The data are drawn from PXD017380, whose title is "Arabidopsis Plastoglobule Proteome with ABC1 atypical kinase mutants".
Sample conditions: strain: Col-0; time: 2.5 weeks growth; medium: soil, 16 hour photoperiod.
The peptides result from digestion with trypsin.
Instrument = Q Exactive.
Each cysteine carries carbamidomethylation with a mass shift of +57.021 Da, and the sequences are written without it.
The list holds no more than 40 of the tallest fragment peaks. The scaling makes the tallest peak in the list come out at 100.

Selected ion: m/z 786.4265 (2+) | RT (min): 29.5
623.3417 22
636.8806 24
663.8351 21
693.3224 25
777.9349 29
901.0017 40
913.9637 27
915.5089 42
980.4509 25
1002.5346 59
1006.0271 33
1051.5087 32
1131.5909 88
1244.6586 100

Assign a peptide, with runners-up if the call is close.
DLVIESHDAAFKVK
Certainty: almost certain, 99%
Next best: -

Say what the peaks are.
663.84	b12^2
915.51	y8
980.45	b9
1002.53	y9
1051.51	b10
1131.59	y10
1244.66	y11